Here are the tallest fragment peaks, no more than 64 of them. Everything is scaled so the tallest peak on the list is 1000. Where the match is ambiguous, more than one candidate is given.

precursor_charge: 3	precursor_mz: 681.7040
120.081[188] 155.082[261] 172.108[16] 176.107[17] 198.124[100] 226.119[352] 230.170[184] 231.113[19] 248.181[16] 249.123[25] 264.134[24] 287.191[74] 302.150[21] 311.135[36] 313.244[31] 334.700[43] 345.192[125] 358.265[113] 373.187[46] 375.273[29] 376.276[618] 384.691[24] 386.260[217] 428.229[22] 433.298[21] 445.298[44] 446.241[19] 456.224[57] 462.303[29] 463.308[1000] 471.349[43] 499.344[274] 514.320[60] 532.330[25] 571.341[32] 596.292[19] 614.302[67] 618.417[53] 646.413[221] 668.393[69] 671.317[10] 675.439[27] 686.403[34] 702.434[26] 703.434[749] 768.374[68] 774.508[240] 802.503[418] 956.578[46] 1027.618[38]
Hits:
- [+229.1629]-GVLFGVPGAFTPGC[+47.9847]SK[+229.1629] - 0.90
Formula: C87[13C]8H149N19[15N]2O26S | Error: -0.5 ppm | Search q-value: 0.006 | Precursor neutral mass: 2042.090 Da | Residues whose order the peaks leave open: P7-G8, F10-T11
Ions assigned:
mz,ion
463.308,y(2)
703.434,b(5)
376.276,y(1)
802.503,b(6)
226.119,internal PGA
499.344,b(3)
155.082,internal PG
774.508,a(6)
646.413,b(4)
386.260,b(2)
120.081,imm(F)
230.170,whole tag
358.265,a(2)
287.191,b(1)
768.374,y(5)
614.302,y(3)
618.417,a(4)
956.578,b(8)
373.187,internal PGAF
445.298,y(2)-H2O
471.349,a(3)
1027.618,b(9)
675.439,a(5)
249.123,internal FT
384.691,y(5)++
596.292,y(3)-H2O
231.113,internal FT-H2O
671.317,y(4)

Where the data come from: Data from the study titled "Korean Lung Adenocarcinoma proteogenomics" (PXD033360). The sample originates from Homo sapiens. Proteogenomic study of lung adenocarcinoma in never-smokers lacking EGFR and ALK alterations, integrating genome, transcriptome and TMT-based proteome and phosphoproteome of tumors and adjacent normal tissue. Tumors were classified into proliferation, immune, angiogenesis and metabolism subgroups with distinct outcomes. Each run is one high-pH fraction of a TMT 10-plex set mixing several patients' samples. Conditions of this sample: material: lung tissue; clinical group: never-smoker lung adenocarcinoma without EGFR or ALK alteration; extract: tryptic peptides, high-pH reversed-phase fraction, global proteome; fraction: 1. Digest: trypsin. Fragmentation was carried out by HCD, with Q Exactive as the instrument.